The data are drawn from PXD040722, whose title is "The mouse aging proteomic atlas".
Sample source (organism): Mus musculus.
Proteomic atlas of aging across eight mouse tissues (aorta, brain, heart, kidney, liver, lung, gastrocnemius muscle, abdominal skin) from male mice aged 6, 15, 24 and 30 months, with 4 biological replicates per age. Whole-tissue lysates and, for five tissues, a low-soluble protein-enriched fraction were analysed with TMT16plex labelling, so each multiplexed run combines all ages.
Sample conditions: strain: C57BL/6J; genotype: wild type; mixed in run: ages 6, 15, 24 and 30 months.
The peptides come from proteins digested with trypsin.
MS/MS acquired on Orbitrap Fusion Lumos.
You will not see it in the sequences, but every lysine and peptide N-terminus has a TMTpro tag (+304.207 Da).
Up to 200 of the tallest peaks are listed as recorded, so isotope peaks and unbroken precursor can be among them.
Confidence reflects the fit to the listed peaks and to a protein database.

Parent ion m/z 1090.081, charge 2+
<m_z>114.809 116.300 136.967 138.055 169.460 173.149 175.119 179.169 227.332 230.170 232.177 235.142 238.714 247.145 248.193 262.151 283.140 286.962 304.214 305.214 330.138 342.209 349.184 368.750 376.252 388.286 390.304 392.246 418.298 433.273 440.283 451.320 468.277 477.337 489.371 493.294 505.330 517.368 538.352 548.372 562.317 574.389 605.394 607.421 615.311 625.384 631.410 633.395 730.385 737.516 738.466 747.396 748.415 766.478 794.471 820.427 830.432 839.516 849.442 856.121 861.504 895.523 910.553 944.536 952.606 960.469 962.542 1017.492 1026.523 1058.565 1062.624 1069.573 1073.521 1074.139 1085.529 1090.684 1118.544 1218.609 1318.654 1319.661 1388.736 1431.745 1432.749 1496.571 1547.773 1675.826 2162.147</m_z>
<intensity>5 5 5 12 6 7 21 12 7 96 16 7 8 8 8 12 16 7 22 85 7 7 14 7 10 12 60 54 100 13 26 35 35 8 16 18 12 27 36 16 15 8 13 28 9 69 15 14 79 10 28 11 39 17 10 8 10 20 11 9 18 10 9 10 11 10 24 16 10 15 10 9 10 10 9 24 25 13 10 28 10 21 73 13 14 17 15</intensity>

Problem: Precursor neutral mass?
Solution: A neutral mass of 2178.147 Da follows from (m/z − 1.00728) × 2.

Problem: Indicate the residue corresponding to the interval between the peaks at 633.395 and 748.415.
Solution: Spacing 115.020 -> aspartate (D), residue mass 115.027.

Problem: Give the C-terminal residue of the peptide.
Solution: It is arginine (R).

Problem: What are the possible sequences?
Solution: SIQDLTVTGTEPGQVSSR
Probability: 99%

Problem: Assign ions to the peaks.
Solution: 175.119: y1; 262.151: y2; 283.140: PGQ internal; 305.214: cleaved tag; 349.184: y3; 392.246: b1; 477.337: a2; 505.330: b2; 605.394: a3; 633.395: b3; 730.385: y7; 748.415: b4; 861.504: b5; 944.536: b6-H2O; 960.469: y9; 962.542: b6; 1017.492: y10; 1118.544: y11; 1318.654: y13; 1431.745: y14; 1432.749: b11-NH3

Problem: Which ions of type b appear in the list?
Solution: b1, b2, b3, b4, b5 and b6.

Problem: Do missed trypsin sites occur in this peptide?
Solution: No site was missed.

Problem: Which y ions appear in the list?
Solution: y1, y2, y3, y7, y9, y10, y11, y13 and y14.